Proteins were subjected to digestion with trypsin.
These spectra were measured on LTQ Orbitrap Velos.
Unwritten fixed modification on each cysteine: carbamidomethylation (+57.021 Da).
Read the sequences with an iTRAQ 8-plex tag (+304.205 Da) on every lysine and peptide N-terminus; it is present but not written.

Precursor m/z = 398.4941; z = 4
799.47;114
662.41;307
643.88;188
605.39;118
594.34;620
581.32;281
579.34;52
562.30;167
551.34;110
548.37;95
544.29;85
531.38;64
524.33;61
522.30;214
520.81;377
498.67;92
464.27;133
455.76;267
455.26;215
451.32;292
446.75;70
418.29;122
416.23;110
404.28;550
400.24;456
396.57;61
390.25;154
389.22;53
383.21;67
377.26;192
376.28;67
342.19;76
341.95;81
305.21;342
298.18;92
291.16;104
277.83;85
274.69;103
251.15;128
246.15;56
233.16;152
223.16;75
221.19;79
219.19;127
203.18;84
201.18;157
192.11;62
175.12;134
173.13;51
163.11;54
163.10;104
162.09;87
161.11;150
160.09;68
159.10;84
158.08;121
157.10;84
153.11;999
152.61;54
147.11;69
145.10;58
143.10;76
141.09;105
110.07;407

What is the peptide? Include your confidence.
VFLQHGGPK (0.99)

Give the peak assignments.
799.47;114 y5
662.41;307 y4
643.88;188 ?
605.39;118 y3
594.34;620 y8^2
581.32;281 ?
579.34;52 ?
562.30;167 ?
551.34;110 b2
548.37;95 y2
544.29;85 ?
531.38;64 ?
524.33;61 ?
522.30;214 b7^2
520.81;377 y7^2
498.67;92 ?
464.27;133 y6^2
455.76;267 y6-NH3^2
455.26;215 ?
451.32;292 y1
446.75;70 ?
418.29;122 ?
416.23;110 ?
404.28;550 b1
400.24;456 y5^2
396.57;61 y8^3
390.25;154 ?
389.22;53 internal-FLQ
383.21;67 ?
377.26;192 ?
376.28;67 a1
342.19;76 ?
341.95;81 ?
305.21;342 cleaved tag
298.18;92 ?
291.16;104 ?
277.83;85 ?
274.69;103 y2^2
251.15;128 ?
246.15;56 ?
233.16;152 ?
223.16;75 ?
221.19;79 ?
219.19;127 ?
203.18;84 ?
201.18;157 ?
192.11;62 ?
175.12;134 ?
173.13;51 ?
163.11;54 ?
163.10;104 ?
162.09;87 ?
161.11;150 ?
160.09;68 ?
159.10;84 ?
158.08;121 ?
157.10;84 ?
153.11;999 ?
152.61;54 ?
147.11;69 ?
145.10;58 ?
143.10;76 ?
141.09;105 ?
110.07;407 immonium H

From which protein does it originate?
Uncharacterized protein (PHATRDRAFT_50517, B7GEC6), residues 267 to 275.

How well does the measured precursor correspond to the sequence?
The calculated m/z comes out at 398.4949, for an error of -1.9 ppm.